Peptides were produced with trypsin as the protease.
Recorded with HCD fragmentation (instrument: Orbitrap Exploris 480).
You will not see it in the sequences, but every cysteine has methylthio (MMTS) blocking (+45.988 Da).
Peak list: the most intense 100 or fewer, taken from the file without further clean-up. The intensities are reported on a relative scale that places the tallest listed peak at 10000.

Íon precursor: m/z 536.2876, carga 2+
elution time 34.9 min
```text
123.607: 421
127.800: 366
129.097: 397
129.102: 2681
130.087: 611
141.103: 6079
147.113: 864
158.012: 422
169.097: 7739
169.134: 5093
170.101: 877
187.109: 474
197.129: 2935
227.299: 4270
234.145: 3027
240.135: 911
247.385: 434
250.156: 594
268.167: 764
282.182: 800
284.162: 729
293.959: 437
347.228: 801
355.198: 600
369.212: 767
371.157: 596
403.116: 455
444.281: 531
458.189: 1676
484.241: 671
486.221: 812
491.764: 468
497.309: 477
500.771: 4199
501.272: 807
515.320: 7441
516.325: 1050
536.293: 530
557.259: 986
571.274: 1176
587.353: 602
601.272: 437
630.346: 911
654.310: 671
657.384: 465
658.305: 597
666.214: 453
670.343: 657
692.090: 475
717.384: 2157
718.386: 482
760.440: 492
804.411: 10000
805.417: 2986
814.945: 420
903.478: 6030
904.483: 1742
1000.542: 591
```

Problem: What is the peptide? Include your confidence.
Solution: APVSSDPAISK
Estimated confidence: 99%
Alternative assignments: n/a

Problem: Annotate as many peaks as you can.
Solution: 147.113: y1, 234.145: y2, 347.228: y3, 515.320: y5, 630.346: y6, 717.384: y7, 804.411: y8, 903.478: y9, 1000.542: y10, 500.771: y10(2+), 169.097: b2, 268.167: b3, 355.198: b4, 557.259: b6, 654.310: b7, 129.102: y1-H2O, 130.087: y1-NH3, 497.309: y5-H2O, 491.764: y10-H2O(2+), 250.156: b3-H2O, 141.103: a2, 169.134: int(PV-CO), 187.109: int(VS), 197.129: int(PV), 282.182: int(PAI), 284.162: int(PVS), 369.212: int(PAIS), 371.157: int(SDPA), 486.221: int(PVSSD), 170.101: b2 13C, 501.272: y10(2+) 13C, 516.325: y5 13C, 718.386: y7 13C, 805.417: y8 13C, 904.483: y9 13C

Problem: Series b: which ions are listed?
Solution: b2, b3, b4, b6 and b7.

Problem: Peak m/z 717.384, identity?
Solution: Ion y7 is the peak at m/z 717.384: the last 7 residues (SDPAISK), charge 1+.

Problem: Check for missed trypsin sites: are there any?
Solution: Zero.

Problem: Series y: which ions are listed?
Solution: y1, y2, y3, y5, y6, y7, y8, y9 and y10.